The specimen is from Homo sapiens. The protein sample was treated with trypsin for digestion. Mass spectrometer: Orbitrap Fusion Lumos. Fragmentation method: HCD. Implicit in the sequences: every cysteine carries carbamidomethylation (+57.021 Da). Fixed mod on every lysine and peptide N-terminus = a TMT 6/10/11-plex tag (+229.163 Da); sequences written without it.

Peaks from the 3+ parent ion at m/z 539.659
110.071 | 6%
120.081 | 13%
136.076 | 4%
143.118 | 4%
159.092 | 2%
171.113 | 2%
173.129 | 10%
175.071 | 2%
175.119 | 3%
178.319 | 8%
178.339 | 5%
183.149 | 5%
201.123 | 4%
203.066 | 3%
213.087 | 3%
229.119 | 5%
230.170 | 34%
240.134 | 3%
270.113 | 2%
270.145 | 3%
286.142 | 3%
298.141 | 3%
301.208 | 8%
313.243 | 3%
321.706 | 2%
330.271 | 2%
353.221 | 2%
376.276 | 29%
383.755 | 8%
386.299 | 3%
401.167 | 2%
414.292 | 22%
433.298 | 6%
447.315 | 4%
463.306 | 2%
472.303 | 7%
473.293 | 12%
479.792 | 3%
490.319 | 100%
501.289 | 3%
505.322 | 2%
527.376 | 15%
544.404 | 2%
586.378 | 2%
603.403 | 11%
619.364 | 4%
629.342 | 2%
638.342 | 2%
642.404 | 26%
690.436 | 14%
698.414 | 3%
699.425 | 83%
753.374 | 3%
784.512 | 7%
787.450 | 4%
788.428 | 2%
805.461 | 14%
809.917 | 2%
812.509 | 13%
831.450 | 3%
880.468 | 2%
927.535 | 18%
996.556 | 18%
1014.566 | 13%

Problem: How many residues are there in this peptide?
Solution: The peptide has 11 residues.

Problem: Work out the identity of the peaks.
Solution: internal-GI-CO = 143.118 | internal-GI = 171.113 | internal-SI-CO = 173.129 | internal-DS-CO = 175.071 | internal-SI = 201.123 | internal-DS = 203.066 | internal-LN(deam) = 229.119 | intact tag = 230.170 | internal-LN(deam)G = 286.142 | b1 = 301.208 | y1 = 376.276 | a2 = 386.299 | internal-N(deam)GID = 401.167 | b2 = 414.292 | y2-NH3 = 473.293 | y2 = 490.319 | b3 = 527.376 | y3-NH3 = 586.378 | y3 = 603.403 | b4 = 642.404 | y4 = 690.436 | b5 = 699.425 | a6 = 784.512 | y5-H2O = 787.450 | y5 = 805.461 | b6 = 812.509 | b7 = 927.535 | b8-H2O = 996.556 | b8 = 1014.566

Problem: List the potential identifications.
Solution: AILN(deam)GIDSINK
Match confidence: confident
Lower-ranked matches: none in contention

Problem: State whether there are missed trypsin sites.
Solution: The peptide contains none.

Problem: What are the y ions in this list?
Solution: y1, y2, y3, y4 and y5.